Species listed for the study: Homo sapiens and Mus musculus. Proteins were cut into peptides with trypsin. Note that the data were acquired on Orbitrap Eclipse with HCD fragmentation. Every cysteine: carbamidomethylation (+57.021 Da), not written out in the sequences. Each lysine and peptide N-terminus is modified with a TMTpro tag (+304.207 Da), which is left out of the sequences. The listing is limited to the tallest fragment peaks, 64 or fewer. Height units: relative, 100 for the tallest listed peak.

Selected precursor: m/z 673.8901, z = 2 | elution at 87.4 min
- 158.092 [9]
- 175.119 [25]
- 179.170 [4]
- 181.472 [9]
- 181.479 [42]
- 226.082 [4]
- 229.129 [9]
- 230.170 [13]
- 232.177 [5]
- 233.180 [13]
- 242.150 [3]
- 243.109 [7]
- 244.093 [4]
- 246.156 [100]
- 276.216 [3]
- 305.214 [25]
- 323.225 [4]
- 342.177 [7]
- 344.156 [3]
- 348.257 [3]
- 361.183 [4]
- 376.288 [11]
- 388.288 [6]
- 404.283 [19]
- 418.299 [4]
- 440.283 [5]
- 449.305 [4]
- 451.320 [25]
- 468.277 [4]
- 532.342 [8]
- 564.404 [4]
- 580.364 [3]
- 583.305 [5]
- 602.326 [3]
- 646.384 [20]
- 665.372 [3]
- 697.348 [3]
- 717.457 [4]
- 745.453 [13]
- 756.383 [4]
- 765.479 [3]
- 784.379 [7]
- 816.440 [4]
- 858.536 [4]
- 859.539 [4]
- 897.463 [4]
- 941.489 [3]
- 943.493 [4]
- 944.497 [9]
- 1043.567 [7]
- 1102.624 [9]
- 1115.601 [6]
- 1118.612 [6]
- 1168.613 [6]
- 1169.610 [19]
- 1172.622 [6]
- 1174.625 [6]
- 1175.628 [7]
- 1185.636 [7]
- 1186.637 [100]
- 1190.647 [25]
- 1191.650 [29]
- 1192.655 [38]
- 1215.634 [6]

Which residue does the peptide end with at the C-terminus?
Arginine, written R.

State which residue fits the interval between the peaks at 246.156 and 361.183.
Taking the difference yields 115.027, in agreement with aspartate (D), residue mass 115.027.

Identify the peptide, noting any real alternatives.
1) VQNVLQDAR, confident, 99%

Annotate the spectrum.
y2	246.156
whole tag	305.214
y1	175.119
b3	646.384
b1	404.283
b4	745.453
a1	376.288
y2-NH3	229.129
y1-NH3	158.092
b2	532.342
QNV internal	342.177
a4	717.457
b5	858.536
y3	361.183
y8	943.493
y5	602.326
precursor-NH3^2	665.372
y3-NH3	344.156

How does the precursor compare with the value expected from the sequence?
Referenced to the computed m/z of 673.8892, the error is +1.3 ppm.

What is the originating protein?
Solute carrier family 25, member 53 (Slc25a53, A2AF28, Mus musculus), residues 178 to 186.